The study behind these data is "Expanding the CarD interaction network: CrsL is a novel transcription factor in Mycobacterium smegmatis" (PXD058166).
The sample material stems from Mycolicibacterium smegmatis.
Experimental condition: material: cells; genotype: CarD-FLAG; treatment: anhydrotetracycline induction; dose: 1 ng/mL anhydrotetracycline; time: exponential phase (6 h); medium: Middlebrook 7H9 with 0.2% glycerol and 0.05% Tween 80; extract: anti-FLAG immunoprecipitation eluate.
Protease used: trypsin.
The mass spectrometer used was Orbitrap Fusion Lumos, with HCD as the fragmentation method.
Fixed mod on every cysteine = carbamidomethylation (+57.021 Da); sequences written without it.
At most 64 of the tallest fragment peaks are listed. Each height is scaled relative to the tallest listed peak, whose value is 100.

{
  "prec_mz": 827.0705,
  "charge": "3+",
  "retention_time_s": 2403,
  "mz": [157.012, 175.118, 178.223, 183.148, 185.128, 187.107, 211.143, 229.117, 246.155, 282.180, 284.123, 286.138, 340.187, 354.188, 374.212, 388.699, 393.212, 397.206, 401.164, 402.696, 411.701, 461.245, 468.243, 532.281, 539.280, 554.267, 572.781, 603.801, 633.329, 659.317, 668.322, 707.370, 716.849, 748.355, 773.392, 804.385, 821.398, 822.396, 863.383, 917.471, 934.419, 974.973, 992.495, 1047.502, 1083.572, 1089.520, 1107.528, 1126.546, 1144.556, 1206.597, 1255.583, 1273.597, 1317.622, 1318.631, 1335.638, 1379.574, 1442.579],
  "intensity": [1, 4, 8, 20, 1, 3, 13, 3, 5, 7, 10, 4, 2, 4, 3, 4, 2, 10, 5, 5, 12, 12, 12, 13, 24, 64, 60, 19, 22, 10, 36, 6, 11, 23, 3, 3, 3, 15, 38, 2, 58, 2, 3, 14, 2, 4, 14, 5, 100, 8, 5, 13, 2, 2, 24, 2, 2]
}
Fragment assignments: 175.118 [y1 +R] | 246.155 [y2 +A] | 374.212 [y3 +Q] | 461.245 [y4 +S] | 532.281 [y5 +A] | 633.329 [y6 +T] | 748.355 [y7 +D] | 863.383 [y8 +D] | 934.419 [y9 +A] | 1047.502 [y10 +L] | 1144.556 [y11 +P] | 572.781 [y11++] | 1273.597 [y12 +E] | 539.280 [b5] | 707.370 [b7 +PA] | 354.188 [b7++] | 822.396 [b8 +D] | 411.701 [b8++] | 468.243 [b9++ +L] | 992.495 [b10 +G] | 1107.528 [b11 +D] | 554.267 [b11++] | 1206.597 [b12 +V] | 603.801 [b12++] | 1335.638 [b13 +E] | 668.322 [b13++] | 716.849 [b14++ +P] | 773.392 [b15++ +L] | 1126.546 [y11-H2O] | 1255.583 [y12-H2O] | 804.385 [b8-H2O] | 402.696 [b8-H2O++] | 917.471 [b9-H2O] | 1089.520 [b11-H2O] | 1317.622 [b13-H2O] | 659.317 [b13-H2O++] | 821.398 [precursor-NH3+++] | 183.148 [internal-PL-CO] | 185.128 [internal-LA] | 211.143 [internal-PL] | 229.117 [internal-DL] | 282.180 [internal-PLA] | 284.123 [internal-DPA] | 286.138 [internal-DLG] | 340.187 [internal-EPL] | 397.206 [internal-PADL] | 401.164 [internal-DLGD] | 1318.631 [b13-H2O M+1]
Suggested sequence: [Delta:H(2)C(2)]-PAKTDPADLGDVEPLADDTASQAR
Estimated probability: 65%
Alternatives: nothing close
Measured neutral mass: 2478.190 Da